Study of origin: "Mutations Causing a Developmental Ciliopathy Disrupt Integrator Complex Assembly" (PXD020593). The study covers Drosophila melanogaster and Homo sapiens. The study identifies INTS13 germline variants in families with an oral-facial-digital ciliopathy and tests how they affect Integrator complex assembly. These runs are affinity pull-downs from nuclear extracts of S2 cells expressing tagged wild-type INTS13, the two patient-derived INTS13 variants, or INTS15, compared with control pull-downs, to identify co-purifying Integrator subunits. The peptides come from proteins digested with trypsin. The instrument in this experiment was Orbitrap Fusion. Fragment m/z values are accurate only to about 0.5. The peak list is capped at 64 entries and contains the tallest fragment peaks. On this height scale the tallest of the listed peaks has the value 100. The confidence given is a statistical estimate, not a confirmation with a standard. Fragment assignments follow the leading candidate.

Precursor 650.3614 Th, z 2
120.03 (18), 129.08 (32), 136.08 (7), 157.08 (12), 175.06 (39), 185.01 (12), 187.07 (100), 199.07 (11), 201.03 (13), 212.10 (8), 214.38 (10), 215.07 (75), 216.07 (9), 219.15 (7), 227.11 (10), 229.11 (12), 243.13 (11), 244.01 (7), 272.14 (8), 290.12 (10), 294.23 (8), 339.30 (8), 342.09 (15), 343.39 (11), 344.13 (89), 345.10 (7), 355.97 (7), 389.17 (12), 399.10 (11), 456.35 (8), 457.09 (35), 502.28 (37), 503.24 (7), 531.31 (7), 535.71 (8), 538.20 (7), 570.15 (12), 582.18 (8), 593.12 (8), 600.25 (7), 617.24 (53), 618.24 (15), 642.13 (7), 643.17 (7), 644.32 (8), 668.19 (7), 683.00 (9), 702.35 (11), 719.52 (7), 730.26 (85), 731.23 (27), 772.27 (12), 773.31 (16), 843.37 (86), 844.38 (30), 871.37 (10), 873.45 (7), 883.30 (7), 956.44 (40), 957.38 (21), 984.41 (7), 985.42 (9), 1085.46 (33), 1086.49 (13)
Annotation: 157.08 is y1-H2O+, 175.06 is y1+, 187.07 is a2+, 215.07 is b2+, 272.14 is y2-H2O+, 290.12 is y2+, 344.13 is b3+, 389.17 is y3+, 457.09 is b4+, 502.28 is y4+, 503.24 is y4+ isotope, 570.15 is b5+, 593.12 is y10++, 600.25 is y5-NH3+, 617.24 is y5+, 618.24 is y5+ isotope, 730.26 is y6+, 731.23 is y6+ isotope, 843.37 is y7+, 844.38 is y7+ isotope, 956.44 is y8+, 957.38 is y8+ isotope, 1085.46 is y9+, 1086.49 is y9+ isotope
Peptide matches:
* DVEILLDIVDR - 0.99
PTMs: none
Mass error: +0.1 ppm
Cleavages seen: 10 of 10
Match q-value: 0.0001
Precursor neutral mass: 1298.708 Da